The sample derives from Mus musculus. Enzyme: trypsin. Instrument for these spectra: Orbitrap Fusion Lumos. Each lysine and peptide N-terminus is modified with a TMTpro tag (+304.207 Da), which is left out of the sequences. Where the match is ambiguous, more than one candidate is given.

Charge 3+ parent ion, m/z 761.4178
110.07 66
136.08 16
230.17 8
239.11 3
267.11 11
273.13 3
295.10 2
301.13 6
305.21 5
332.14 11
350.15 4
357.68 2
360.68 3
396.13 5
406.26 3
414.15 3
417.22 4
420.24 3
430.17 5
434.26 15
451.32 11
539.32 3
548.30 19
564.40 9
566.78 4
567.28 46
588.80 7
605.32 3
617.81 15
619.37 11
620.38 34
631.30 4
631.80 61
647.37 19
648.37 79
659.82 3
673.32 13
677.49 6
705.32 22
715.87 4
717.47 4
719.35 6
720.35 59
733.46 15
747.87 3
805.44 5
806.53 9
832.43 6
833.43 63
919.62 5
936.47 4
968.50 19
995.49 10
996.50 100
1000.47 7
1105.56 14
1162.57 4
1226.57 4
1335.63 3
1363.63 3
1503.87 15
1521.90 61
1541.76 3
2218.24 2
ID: DFM(+15.99)ATNPEHLEILK [fairly high]
Mods: oxidation on M3; Monoisotopic mass: 2281.2274 Da; Error: +1.8 ppm; Intensity explained: 15%; Residues whose order the peaks leave open: F2-N6, P7-E8
Fragment matches:
110.07 66 imm. H
136.08 16 none
230.17 8 none
239.11 3 none
267.11 11 none
273.13 3 none
295.10 2 none
301.13 6 none
305.21 5 tag ion
332.14 11 none
350.15 4 none
357.68 2 none
360.68 3 none
396.13 5 none
406.26 3 none
414.15 3 none
417.22 4 none
420.24 3 b1
430.17 5 none
434.26 15 none
451.32 11 y1
539.32 3 a2
548.30 19 none
564.40 9 y2
566.78 4 none
567.28 46 none
588.80 7 none
605.32 3 none
617.81 15 none
619.37 11 none
620.38 34 none
631.30 4 none
631.80 61 none
647.37 19 none
648.37 79 none
659.82 3 none
673.32 13 none
677.49 6 y3
705.32 22 none
715.87 4 none
717.47 4 none
719.35 6 none
720.35 59 none
733.46 15 none
747.87 3 none
805.44 5 none
806.53 9 y4
832.43 6 none
833.43 63 none
919.62 5 y5
936.47 4 b6-CH4SO
968.50 19 none
995.49 10 none
996.50 100 none
1000.47 7 b6
1105.56 14 none
1162.57 4 b8-CH4SO
1226.57 4 b8
1335.63 3 a9
1363.63 3 b9
1503.87 15 none
1521.90 61 none
1541.76 3 b11-CH4SO
2218.24 2 none